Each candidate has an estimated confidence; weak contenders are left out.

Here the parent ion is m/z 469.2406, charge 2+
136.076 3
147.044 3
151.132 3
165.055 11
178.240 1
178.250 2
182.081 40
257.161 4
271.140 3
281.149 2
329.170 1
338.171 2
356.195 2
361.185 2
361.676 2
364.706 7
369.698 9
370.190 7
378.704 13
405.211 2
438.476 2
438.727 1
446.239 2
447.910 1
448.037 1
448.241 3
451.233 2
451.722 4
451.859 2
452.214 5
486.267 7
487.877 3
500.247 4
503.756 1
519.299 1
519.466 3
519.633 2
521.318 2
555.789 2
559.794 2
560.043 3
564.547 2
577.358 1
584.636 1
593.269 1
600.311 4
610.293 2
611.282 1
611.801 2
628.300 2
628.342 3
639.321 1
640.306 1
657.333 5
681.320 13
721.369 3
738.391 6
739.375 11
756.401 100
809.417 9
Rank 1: GAKTQNGVY (prob. 0.99)
Chemical formula: C40H64N12O14
Theoretical neutral mass: 936.4665 Da
Bond coverage: 6 of 8
Identified fragments:
- y1, 182.081
- y2, 281.149
- y3, 338.171
- y4, 452.214
- y6, 681.320
- y7, 809.417
- y7²⁺, 405.211
- b3, 257.161
- b5, 486.267
- b6, 600.311
- b7, 657.333
- b7²⁺, 329.170
- b8, 756.401
- b8²⁺, 378.704
- b7-H2O, 639.321
- b7-NH3, 640.306
- b8-H2O, 738.391
- b8-NH3, 739.375
- b8-H2O²⁺, 369.698
- b8-NH3²⁺, 370.190
- int NGV, 271.140
- imm(Y), 136.076

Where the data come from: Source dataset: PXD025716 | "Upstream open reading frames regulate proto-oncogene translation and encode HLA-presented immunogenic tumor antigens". The analysed material came from Homo sapiens. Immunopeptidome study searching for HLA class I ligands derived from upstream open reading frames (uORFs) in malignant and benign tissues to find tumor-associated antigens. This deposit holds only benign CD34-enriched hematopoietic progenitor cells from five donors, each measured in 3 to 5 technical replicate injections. Prep note: protease digestion skipped. Frag. method: CID.